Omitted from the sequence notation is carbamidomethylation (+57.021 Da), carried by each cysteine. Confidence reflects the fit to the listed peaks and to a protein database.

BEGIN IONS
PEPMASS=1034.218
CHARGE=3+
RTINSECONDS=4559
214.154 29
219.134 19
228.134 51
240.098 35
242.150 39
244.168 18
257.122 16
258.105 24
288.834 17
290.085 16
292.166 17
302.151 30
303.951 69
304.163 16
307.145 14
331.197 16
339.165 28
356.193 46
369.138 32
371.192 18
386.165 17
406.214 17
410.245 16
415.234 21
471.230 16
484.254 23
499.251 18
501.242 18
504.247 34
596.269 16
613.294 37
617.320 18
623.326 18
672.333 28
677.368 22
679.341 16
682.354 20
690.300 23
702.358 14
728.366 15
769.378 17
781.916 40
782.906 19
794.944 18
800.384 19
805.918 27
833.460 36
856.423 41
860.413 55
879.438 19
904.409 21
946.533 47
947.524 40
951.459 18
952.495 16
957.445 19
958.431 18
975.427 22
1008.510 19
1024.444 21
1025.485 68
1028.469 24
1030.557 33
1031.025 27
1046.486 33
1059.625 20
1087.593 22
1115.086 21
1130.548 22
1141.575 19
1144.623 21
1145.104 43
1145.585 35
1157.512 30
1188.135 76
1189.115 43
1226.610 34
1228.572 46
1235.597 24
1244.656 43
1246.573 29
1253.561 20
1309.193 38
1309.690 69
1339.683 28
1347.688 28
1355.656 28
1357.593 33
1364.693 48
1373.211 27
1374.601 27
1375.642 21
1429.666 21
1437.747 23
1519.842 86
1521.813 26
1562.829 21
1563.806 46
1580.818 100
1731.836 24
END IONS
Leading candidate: NLQQEISDLTEQIAEGGKHIHELEKIK (90%)
Modifications: none | Chemical formula: C134H222N38O46 | Explained intensity: 20% | Residues whose order the peaks leave open: N1-L2, D8-L9, T10-I13, A14-K27
Assigned peaks: 1188.135 -> y21 2+, 1309.690 -> y23 2+ isotope, 228.134 -> b2, 1364.693 -> y24-NH3 2+, 356.193 -> b3, 1244.656 -> y22 2+, 1309.193 -> y23 2+, 613.294 -> b5, 1030.557 -> y18 2+, 339.165 -> b3-NH3, 1373.211 -> y24 2+, 484.254 -> b4, 1144.623 -> y20 2+, 794.944 -> y14 2+, 596.269 -> b5-NH3

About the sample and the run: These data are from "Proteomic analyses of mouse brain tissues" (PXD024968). Species sampled: Mus musculus. The proteins had been digested by trypsin. MS2 spectra: HCD, acquired on Q Exactive HF.